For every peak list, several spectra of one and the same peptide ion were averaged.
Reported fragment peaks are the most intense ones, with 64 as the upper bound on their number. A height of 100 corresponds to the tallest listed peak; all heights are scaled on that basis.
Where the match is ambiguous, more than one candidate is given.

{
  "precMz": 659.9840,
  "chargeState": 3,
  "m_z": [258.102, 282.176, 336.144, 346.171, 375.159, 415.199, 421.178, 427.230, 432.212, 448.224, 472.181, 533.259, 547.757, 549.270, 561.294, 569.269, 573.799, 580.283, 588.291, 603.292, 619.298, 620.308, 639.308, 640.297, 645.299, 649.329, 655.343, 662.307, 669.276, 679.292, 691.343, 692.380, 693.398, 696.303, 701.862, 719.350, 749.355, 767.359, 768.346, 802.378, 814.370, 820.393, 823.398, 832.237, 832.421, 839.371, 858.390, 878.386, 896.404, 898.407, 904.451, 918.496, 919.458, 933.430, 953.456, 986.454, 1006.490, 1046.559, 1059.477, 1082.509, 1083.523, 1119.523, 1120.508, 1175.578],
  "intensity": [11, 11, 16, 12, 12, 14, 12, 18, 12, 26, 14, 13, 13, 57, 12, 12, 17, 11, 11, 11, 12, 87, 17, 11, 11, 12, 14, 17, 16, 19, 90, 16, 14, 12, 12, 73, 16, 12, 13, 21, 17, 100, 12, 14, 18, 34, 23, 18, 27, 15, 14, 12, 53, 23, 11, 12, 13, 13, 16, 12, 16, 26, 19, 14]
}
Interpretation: AYTFGVQEYVEAATLC[+57.0215]R
How sure: secure, 99%
Other candidates: none close
Elemental formula: C88H132N22O28S
Calculated mass: 1976.9302 Da
Explained intensity: 49%
Residues whose order the peaks leave open: A1-T3, F4-V6, L15-R17
Ions assigned: 820.393 is y7 | 691.343 is y6 | 620.308 is y5 | 549.270 is y4 | 919.458 is y8 | 896.404 is b8 | 448.224 is y3 | 802.378 is y7-H2O | 878.386 is b8-H2O | 639.308 is b6 | 749.355 is b7-H2O | 1083.523 is y9 iso1 | 1059.477 is b9 | 336.144 is b3 | 533.259 is y9-NH3++ | 432.212 is internal FGVQ | 346.171 is y6++ | 767.359 is b7 | 1082.509 is y9 | 375.159 is internal TLC[+57.0215] | 603.292 is y5-NH3 | 258.102 is internal QE

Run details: Sample source (organism): Zea mays. MS2 fragmentation method: CID.